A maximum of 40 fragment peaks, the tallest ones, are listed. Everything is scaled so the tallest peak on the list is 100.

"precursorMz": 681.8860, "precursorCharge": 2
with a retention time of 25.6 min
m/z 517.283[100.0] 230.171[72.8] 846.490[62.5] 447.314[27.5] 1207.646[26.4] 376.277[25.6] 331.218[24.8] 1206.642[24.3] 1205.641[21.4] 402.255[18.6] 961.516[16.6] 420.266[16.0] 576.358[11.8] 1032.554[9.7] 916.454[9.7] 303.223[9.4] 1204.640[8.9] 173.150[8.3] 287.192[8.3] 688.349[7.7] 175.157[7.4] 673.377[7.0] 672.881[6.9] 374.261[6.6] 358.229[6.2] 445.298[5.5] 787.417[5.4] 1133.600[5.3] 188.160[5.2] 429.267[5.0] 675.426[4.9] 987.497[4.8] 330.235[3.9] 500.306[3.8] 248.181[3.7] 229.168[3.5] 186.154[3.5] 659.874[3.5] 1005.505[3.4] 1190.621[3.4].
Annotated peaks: 376.28 is y1+ +K[+229.1629] | 447.31 is y2+ +A | 576.36 is y3+ +E | 675.43 is y4+ +V | 846.49 is y6+ +GN | 961.52 is y7+ +N[+0.9840] | 1032.55 is y8+ +A | 331.22 is b1+ +[+229.1629]-T | 402.26 is b2+ +A | 517.28 is b3+ +N[+0.9840] | 688.35 is b5+ +GN | 787.42 is b6+ +V | 916.45 is b7+ +E | 987.50 is b8+ +A | 303.22 is a1+ | 374.26 is a2+ | 672.88 is precursor-H2O++ | 673.38 is precursor-NH3++ | 230.17 is intact tag
Best candidate: [+229.1629]-TAN[+0.9840]GNVEAK[+229.1629] (prob. 99%)
Mods: a TMT 6/10/11-plex tag on the N-terminus, deamidation on N3 and a TMT 6/10/11-plex tag on K9
Formula: C52[13C]8H101N13[15N]2O20
Mass error: +1.3 ppm
Bonds covered: 7 of 8
Measured neutral mass: 1361.757 Da
Residues whose order the peaks leave open: G4-N5

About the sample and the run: organism=Oreochromis niloticus niloticus. Peptides were produced with trypsin as the protease. Mass spectrometer: Q Exactive. Fragmentation method: HCD.